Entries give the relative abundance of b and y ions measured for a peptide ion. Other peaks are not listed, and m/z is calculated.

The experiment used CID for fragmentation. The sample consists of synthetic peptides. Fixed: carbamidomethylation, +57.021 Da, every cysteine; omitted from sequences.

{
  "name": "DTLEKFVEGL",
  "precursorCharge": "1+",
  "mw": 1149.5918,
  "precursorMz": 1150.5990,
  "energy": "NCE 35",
  "moz": [330.166, 417.234, 459.209, 564.303, 587.304, 692.398, 734.372, 821.440, 833.440, 934.524, 962.483, 1019.504, 1035.572],
  "int": [1, 1, 12, 2, 12, 18, 47, 7, 73, 8, 100, 71, 34],
  "assignment": ["b3", "y4", "b4", "y5", "b5", "y6", "b6", "y7", "b7", "y8", "b8", "b9", "y9"]
}

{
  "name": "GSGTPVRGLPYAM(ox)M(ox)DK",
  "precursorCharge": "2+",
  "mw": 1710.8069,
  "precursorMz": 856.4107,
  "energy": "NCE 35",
  "moz": [262.140, 303.130, 400.183, 409.175, 413.233, 499.251, 529.238, 543.291, 556.211, 578.809, 607.289, 627.248, 652.327, 655.352, 705.349, 712.374, 725.844, 755.873, 783.358, 784.384, 790.311, 825.458, 887.364, 922.510, 1000.448, 1057.469, 1085.574, 1156.611, 1213.570, 1303.646, 1312.639, 1409.692, 1450.682, 1510.739, 1565.709, 1567.761],
  "int": [1, 1, 1, 2, 1, 2, 1, 1, 2, 1, 1, 5, 2, 4, 7, 1, 2, 1, 8, 11, 2, 100, 14, 1, 1, 4, 10, 8, 2, 4, 1, 1, 1, 1, 3, 1],
  "assignment": ["y2", "b4", "b5", "y3", "b9^2", "b6", "y9^2", "b11^2", "y4", "b12^2", "y10^2", "y5", "b13^2", "b7", "y12^2", "b8", "b14^2", "y13^2", "b15^2", "y14^2", "y6", "b9", "y7", "b10", "y8", "y9", "b11", "b12", "y10", "b13", "y11", "y12", "b14", "y13", "b15", "y14"]
}

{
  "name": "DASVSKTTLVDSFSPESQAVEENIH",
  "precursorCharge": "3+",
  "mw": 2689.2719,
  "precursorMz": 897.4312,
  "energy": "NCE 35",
  "moz": [269.161, 274.103, 345.177, 370.682, 373.172, 383.204, 395.701, 452.243, 460.204, 470.230, 501.777, 512.246, 559.290, 578.267, 588.299, 602.806, 626.794, 641.289, 670.310, 676.341, 689.346, 719.857, 740.357, 743.844, 768.383, 787.360, 790.394, 811.394, 832.904, 844.874, 876.420, 903.478, 939.453, 940.450, 950.950, 975.968, 1001.474, 1002.547, 1025.502, 1026.485, 1051.997, 1090.024, 1116.045, 1117.573, 1154.545, 1155.528, 1159.561, 1204.606, 1211.566, 1252.580, 1252.611, 1268.109, 1339.612, 1351.674, 1438.706, 1486.681, 1573.713, 1664.801, 1688.740, 1751.833],
  "int": [2, 1, 1, 1, 2, 18, 1, 2, 2, 1, 4, 27, 1, 2, 3, 10, 100, 98, 51, 8, 5, 35, 48, 9, 3, 12, 7, 50, 6, 36, 6, 12, 12, 20, 6, 53, 3, 48, 90, 57, 2, 49, 3, 19, 43, 37, 11, 9, 10, 80, 80, 18, 30, 24, 37, 1, 1, 2, 1, 1],
  "assignment": ["y2", "b3", "b7^2", "y6^2", "b4", "y3", "b8^2", "b9^2", "b5", "y8^2", "b10^2", "y4", "b11^2", "y10^2", "b6", "b12^2", "y11^2", "y5", "y12^2", "b13^2", "b7", "b14^2", "y6", "y13^2", "b15^2", "y14^2", "b8", "y7", "b16^2", "y15^2", "b17^2", "b9", "y8", "b18^2", "y17^2", "b19^2", "y18^2", "b10", "b20^2", "y9", "y19^2", "b21^2", "y20^2", "b11", "b22^2", "y10", "y21^2", "b12", "b23^2", "y11", "y23^2", "b24^2", "y12", "b13", "b14", "y13", "y14", "b16", "y15", "b17"]
}

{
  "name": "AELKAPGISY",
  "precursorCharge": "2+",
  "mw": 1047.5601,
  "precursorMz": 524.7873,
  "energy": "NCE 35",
  "moz": [182.081, 201.087, 257.155, 269.113, 314.171, 334.192, 382.197, 390.734, 424.747, 434.250, 439.219, 442.266, 489.269, 513.303, 536.271, 607.309, 610.356, 667.377, 735.404, 780.461, 848.488, 867.493, 977.530],
  "int": [18, 29, 1, 60, 12, 1, 1, 2, 16, 31, 1, 7, 2, 20, 24, 14, 2, 5, 34, 100, 79, 38, 1],
  "assignment": ["y1", "b2", "b5^2", "y2", "b3", "b7^2", "y3", "b8^2", "y8^2", "b9^2", "y4", "b4", "y9^2", "b5", "y5", "y6", "b6", "b7", "y7", "b8", "y8", "b9", "y9"]
}

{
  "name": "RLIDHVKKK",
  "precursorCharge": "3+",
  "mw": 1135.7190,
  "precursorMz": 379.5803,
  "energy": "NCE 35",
  "moz": [138.108, 147.113, 251.689, 270.192, 275.208, 318.185, 320.219, 367.719, 383.277, 403.303, 431.767, 434.274, 490.816, 495.814, 498.303, 502.371, 635.362, 734.431],
  "int": [1, 3, 4, 3, 1, 11, 25, 100, 1, 4, 7, 1, 1, 15, 27, 2, 3, 1],
  "assignment": ["y2^2", "y1", "y4^2", "b2", "y2", "b5^2", "y5^2", "b6^2", "b3", "y3", "b7^2", "y7^2", "y8^2", "b8^2", "b4", "y4", "b5", "b6"]
}

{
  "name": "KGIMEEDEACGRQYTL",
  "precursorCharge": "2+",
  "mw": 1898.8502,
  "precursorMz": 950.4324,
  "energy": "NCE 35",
  "moz": [299.208, 396.213, 430.248, 502.224, 524.271, 549.256, 559.291, 582.239, 671.291, 680.373, 688.333, 688.800, 737.394, 752.830, 801.332, 803.360, 834.361, 857.874, 884.885, 886.385, 897.425, 932.403, 968.462, 1003.440, 1097.504, 1163.471, 1212.531, 1220.492, 1341.574, 1376.593, 1470.617, 1504.652, 1601.657, 1667.715, 1714.741, 1771.763],
  "int": [2, 1, 4, 1, 1, 1, 8, 1, 2, 8, 10, 10, 21, 15, 10, 35, 36, 2, 100, 35, 20, 54, 21, 7, 41, 8, 23, 2, 17, 8, 14, 1, 11, 1, 2, 8],
  "assignment": ["b3", "y3", "b4", "b9^2", "y4", "y9^2", "b5", "b10^2", "y11^2", "y5", "b6", "b12^2", "y6", "b13^2", "y13^2", "b7", "b14^2", "y14^2", "b15^2", "y15^2", "y7", "b8", "y8", "b9", "y9", "b10", "y10", "b11", "y11", "b12", "y12", "b13", "y13", "b14", "y14", "y15"]
}

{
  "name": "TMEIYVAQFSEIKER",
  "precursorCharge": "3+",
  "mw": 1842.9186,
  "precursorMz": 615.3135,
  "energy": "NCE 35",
  "moz": [175.119, 233.095, 273.174, 304.162, 337.695, 362.138, 381.211, 454.745, 475.222, 518.775, 545.341, 554.293, 603.828, 638.285, 685.359, 737.354, 741.901, 761.415, 806.422, 835.411, 871.943, 908.484, 936.450, 1036.542, 1083.518, 1107.579, 1170.550, 1299.593, 1412.677],
  "int": [1, 6, 1, 1, 1, 4, 1, 2, 3, 2, 1, 5, 12, 1, 27, 1, 20, 1, 100, 1, 3, 1, 1, 1, 1, 1, 1, 1, 1],
  "assignment": ["y1", "b2", "y4^2", "y2", "y5^2", "b3", "y6^2", "y7^2", "b4", "y8^2", "y4", "y9^2", "y10^2", "b5", "y11^2", "b6", "y12^2", "y6", "y13^2", "b14^2", "y14^2", "y7", "b8", "y8", "b9", "y9", "b10", "b11", "b12"]
}

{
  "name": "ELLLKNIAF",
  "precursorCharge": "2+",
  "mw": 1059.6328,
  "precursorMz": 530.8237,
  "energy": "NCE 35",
  "moz": [166.086, 237.123, 243.134, 299.202, 350.207, 353.218, 356.218, 356.224, 409.760, 412.766, 448.284, 464.250, 466.302, 469.302, 592.345, 597.397, 705.429, 711.440, 818.513, 824.524, 895.561, 931.598],
  "int": [77, 55, 27, 2, 2, 1, 24, 24, 19, 6, 70, 12, 3, 23, 81, 3, 66, 3, 53, 37, 100, 1],
  "assignment": ["y1", "y2", "b2", "b5^2", "y3", "y6^2", "b3", "b6^2", "y7^2", "b7^2", "b8^2", "y4", "y8^2", "b4", "y5", "b5", "y6", "b6", "y7", "b7", "b8", "y8"]
}

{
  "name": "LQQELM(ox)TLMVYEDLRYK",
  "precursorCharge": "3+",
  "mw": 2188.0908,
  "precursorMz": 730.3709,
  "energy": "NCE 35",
  "moz": [233.642, 242.150, 290.184, 310.176, 370.208, 412.219, 466.277, 493.751, 499.251, 543.285, 579.361, 608.805, 612.335, 694.388, 715.871, 759.371, 789.389, 823.431, 845.931, 860.418, 910.452, 940.468, 973.502, 974.481, 986.494, 1022.000, 1038.511, 1085.563, 1104.543, 1203.611, 1216.603, 1329.687, 1366.675, 1495.717],
  "int": [1, 6, 1, 1, 2, 1, 1, 1, 1, 1, 1, 1, 1, 1, 1, 1, 12, 1, 10, 1, 19, 1, 1, 100, 1, 1, 1, 1, 1, 1, 1, 1, 1, 1],
  "assignment": ["y3^2", "b2", "y4^2", "y2", "b3", "y6^2", "y3", "y7^2", "b4", "y8^2", "y4", "y9^2", "b5", "y5", "y11^2", "b6", "y12^2", "y6", "y13^2", "b7", "y14^2", "b15^2", "b8", "y15^2", "y7", "b16^2", "y16^2", "y8", "b9", "b10", "y9", "y10", "b11", "b12"]
}

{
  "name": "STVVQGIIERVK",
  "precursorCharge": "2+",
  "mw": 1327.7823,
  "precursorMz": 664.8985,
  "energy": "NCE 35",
  "moz": [189.087, 246.181, 288.155, 379.250, 387.224, 402.282, 471.790, 515.282, 521.324, 531.325, 542.311, 570.859, 572.304, 591.846, 621.382, 644.409, 685.388, 757.493, 798.472, 814.515, 927.515, 942.573, 1041.641, 1083.616, 1140.710, 1182.684],
  "int": [1, 2, 13, 1, 12, 16, 6, 3, 34, 20, 7, 28, 5, 2, 5, 44, 4, 16, 4, 100, 3, 63, 22, 9, 4, 14],
  "assignment": ["b2", "y2", "b3", "y6^2", "b4", "y3", "y8^2", "b5", "y9^2", "y4", "b10^2", "y10^2", "b6", "b11^2", "y11^2", "y5", "b7", "y6", "b8", "y7", "b9", "y8", "y9", "b10", "y10", "b11"]
}